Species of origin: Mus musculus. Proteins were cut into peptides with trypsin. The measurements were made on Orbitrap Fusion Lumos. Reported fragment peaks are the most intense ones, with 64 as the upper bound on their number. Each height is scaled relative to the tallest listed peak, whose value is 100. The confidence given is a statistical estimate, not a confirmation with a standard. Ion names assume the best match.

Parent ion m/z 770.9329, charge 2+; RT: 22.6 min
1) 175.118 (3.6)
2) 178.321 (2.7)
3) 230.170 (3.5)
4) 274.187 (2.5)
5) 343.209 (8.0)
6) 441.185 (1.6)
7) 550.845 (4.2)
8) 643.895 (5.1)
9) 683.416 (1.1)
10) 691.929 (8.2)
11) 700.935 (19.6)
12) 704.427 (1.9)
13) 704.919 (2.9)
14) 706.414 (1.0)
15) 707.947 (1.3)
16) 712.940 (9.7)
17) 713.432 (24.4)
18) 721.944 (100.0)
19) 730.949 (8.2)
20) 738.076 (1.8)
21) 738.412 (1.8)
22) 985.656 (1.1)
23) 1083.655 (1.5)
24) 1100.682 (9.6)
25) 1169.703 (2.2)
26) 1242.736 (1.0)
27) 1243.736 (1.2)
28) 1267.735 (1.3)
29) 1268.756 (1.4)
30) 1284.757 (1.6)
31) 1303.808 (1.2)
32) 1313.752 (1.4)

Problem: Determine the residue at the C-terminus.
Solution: Arginine, written R.

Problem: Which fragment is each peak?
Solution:
y1: 175.118
y2: 274.187
y3: 441.185
b4: 985.656
b5: 1100.682
b5²⁺: 550.845
y3-H3PO4: 343.209
b5-NH3: 1083.655
b6-H3PO4: 1169.703
parent-H3PO4²⁺: 721.944
tag ion: 230.170

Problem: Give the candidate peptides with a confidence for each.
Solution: [TMT6plex]-LK[TMT6plex]REDS[Phospho]VR
Estimated confidence: 99%

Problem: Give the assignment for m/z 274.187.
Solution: It is y2 at m/z 274.187: the last 2 residues (VR), charge 1+.

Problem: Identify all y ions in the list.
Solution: y1, y2 and y3.